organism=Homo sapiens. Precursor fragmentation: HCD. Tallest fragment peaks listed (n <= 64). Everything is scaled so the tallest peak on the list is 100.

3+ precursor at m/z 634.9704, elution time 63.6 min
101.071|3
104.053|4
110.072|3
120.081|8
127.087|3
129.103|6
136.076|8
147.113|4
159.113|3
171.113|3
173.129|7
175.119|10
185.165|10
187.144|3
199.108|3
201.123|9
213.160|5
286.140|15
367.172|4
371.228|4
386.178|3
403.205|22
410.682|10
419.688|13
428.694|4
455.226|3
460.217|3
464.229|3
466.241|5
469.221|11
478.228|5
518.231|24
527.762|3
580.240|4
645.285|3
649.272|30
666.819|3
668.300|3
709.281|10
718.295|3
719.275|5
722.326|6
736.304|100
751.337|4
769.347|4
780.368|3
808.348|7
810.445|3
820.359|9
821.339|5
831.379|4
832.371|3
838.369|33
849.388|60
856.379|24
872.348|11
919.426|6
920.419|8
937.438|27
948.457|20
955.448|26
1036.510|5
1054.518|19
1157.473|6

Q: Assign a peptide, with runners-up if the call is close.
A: QTHVSDTSVVLSMDNNR, probability 99%

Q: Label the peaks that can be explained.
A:
- a1, 101.071
- imm M, 104.053
- imm H, 110.072
- int LS-CO, 173.129
- y1, 175.119
- int VL-CO, 185.165
- int LS, 201.123
- int VL, 213.160
- b3, 367.172
- y3-NH3, 386.178
- y3, 403.205
- b8-H2O++, 419.688
- b8++, 428.694
- b4, 466.241
- b9-H2O++, 469.221
- b9++, 478.228
- y4, 518.231
- b10++, 527.762
- y5, 649.272
- y12-H2O++, 666.819
- b6, 668.300
- y6-H2O, 718.295
- y6-NH3, 719.275
- y6, 736.304
- b7-H2O, 751.337
- b7, 769.347
- y7-H2O, 831.379
- b8-H2O, 838.369
- y7, 849.388
- b8, 856.379
- b9-H2O, 937.438
- y8, 948.457
- b9, 955.448
- b10-H2O, 1036.510
- b10, 1054.518

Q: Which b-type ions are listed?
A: b3, b4, b6, b7, b8, b9 and b10.

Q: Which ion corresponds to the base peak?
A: The peak at m/z 736.304 is assigned to y6, which represents the last 6 residues (SMDNNR), charge 1+.

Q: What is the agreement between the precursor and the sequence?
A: Calculated m/z: 634.9707; error: -0.4 ppm.

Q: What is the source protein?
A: Keratin, type II cytoskeletal 5 (KRT5, P13647), residues 315 to 331; number of other genes with the same peptide: 1.